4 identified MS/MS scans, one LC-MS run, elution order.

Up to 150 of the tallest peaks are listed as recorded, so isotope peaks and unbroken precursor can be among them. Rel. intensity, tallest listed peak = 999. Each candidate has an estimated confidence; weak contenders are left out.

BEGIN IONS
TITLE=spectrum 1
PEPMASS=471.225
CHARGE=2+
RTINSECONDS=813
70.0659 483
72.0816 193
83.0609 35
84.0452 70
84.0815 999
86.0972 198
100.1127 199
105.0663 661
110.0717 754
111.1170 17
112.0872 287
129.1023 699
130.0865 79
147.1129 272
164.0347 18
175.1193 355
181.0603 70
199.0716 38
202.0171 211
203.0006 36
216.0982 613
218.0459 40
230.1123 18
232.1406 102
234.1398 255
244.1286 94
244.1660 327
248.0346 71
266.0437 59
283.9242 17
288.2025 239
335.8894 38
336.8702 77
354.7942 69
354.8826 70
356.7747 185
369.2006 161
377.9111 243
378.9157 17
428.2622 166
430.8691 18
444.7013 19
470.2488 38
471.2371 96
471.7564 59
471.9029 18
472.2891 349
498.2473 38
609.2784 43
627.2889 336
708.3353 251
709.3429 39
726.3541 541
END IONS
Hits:
* SQVEEHGR: secure
PTMs: none
Chemical formula: C37H60N14O15
Monoisotopic mass: 940.4363 Da
Residues whose order the peaks leave open: S1-Q2
Ions assigned: 175.1193 [y1]; 232.1406 [y2]; 369.2006 [y3]; 498.2473 [y4]; 627.2889 [y5]; 726.3541 [y6]; 216.0982 [b2]; 609.2784 [y5-H2O]; 199.0716 [b2-NH3]; 72.0816 [Imm-V]; 84.0452 [Imm-E-H2O]; 110.0717 [Imm-H]; 112.0872 [Imm-R-NH3]

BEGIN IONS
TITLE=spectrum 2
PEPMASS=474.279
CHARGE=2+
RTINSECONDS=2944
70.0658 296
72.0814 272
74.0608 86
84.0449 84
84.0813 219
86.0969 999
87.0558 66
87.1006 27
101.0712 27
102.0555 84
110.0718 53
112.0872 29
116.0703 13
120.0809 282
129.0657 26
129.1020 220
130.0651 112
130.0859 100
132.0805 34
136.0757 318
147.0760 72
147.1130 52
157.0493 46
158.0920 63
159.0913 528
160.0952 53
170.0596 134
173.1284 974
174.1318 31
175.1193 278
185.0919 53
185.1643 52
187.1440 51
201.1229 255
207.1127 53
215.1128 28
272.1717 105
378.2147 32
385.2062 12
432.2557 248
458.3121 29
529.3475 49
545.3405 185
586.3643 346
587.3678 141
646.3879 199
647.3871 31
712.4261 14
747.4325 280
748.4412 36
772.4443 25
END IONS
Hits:
* SLTTISLGR: secure
PTMs: none
Chemical formula: C40H74N12O14
Monoisotopic mass: 946.5447 Da
Residues whose order the peaks leave open: S1-L2, S6-G8
Ions assigned: 175.1193 [y1]; 432.2557 [y4]; 545.3405 [y5]; 646.3879 [y6]; 747.4325 [y7]; 201.1229 [b2]; 158.0920 [y1-NH3]; 215.1128 [y2-NH3]; 385.2062 [b4-H2O]; 173.1284 [a2]; 74.0608 [Imm-T]; 86.0969 [Imm-L/I]; 112.0872 [Imm-R-NH3]; 87.1006 [Imm-L/I 13C]; 174.1318 [a2 13C]; 647.3871 [y6 13C]; 748.4412 [y7 13C]

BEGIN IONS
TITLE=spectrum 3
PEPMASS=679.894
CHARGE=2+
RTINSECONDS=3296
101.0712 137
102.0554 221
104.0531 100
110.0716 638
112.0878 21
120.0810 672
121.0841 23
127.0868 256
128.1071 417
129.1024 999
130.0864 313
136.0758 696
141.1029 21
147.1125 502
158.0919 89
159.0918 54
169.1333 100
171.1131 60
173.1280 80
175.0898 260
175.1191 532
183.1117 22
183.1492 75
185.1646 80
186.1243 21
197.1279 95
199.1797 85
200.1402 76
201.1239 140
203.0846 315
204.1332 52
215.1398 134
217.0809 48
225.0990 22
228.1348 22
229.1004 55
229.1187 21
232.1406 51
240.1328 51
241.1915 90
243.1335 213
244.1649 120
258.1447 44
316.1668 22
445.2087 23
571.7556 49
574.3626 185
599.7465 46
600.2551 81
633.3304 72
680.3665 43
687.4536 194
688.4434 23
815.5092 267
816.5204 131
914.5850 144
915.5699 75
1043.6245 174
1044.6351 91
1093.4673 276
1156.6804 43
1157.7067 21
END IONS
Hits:
* AMLEVQIASIKR: secure
PTMs: none
Chemical formula: C59H107N17O17S
Monoisotopic mass: 1357.7752 Da
Source protein: Arabinosyltransferase RRA3 (RRA3, Q9LN62)
Residues whose order the peaks leave open: A1-M2, A8-K11
Ions assigned: 175.1191 [y1]; 574.3626 [y5]; 687.4536 [y6]; 815.5092 [y7]; 914.5850 [y8]; 1043.6245 [y9]; 203.0846 [b2]; 316.1668 [b3]; 445.2087 [b4]; 158.0919 [y1-NH3]; 175.0898 [a2]; 101.0712 [Imm-Q]; 102.0554 [Imm-E]; 104.0531 [Imm-M]; 112.0878 [Imm-R-NH3]; 1044.6351 [y9 13C]

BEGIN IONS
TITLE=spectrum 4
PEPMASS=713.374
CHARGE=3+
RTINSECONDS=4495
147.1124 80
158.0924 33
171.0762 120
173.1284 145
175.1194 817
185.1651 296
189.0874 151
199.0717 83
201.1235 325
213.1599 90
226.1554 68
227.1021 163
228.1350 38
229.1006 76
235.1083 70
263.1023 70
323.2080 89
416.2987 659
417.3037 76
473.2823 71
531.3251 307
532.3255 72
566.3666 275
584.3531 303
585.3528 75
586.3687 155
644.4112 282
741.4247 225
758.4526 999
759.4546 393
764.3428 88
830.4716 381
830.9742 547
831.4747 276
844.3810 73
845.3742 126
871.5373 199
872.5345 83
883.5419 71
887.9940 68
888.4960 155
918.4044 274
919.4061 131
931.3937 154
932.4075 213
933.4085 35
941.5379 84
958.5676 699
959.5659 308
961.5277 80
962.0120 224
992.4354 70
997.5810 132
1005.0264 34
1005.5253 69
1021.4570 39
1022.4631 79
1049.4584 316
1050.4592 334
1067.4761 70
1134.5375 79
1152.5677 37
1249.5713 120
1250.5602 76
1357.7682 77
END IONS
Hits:
* ESFDFRPGMISINLDLKR: secure
PTMs: none
Chemical formula: C95H152N26O28S
Monoisotopic mass: 2137.0990 Da
Source protein: S-adenosylmethionine synthase 4 (METK4, Q9LUT2)
Residues whose order the peaks leave open: F5-M9, L16-K17
Ions assigned: 175.1194 [y1]; 416.2987 [y3]; 531.3251 [y4]; 644.4112 [y5]; 758.4526 [y6]; 871.5373 [y7]; 958.5676 [y8]; 830.4716 [y14(2+)]; 887.9940 [y15(2+)]; 961.5277 [y16(2+)]; 1005.0264 [y17(2+)]; 1067.4761 [b9]; 158.0924 [y1-NH3]; 741.4247 [y6-NH3]; 941.5379 [y8-NH3]; 199.0717 [b2-H2O]; 764.3428 [b6-H2O]; 918.4044 [b8-H2O]; 1049.4584 [b9-H2O]; 1249.5713 [b11-H2O]; 189.0874 [a2]; 173.1284 [int(IS-CO)]; 201.1235 [int(IS)]; 228.1350 [int(IN)]; 235.1083 [int(SF)]; 263.1023 [int(FD)]; 417.3037 [y3 13C]; 532.3255 [y4 13C]; 759.4546 [y6 13C]; 830.9742 [y14(2+) 13C]; 831.4747 [y14(2+) 13C2]; 872.5345 [y7 13C]; 919.4061 [b8-H2O 13C]; 959.5659 [y8 13C]; 1005.5253 [y17(2+) 13C]; 1050.4592 [b9-H2O 13C]

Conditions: Material from Arabidopsis thaliana was analysed. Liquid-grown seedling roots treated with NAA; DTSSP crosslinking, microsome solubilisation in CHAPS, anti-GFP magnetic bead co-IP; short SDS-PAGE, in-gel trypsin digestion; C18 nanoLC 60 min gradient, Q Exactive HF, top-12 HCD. The sample: strain: Col-0; material: roots; treatment: naphthyl acetic acid; dose: 5 µM; time: 3 days after treatment (17 days growth); medium: 0.3x Murashige and Skoog, 1% sucrose, liquid; extract: anti-GFP co-immunoprecipitation of crosslinked microsomes. Protease for the digest: trypsin.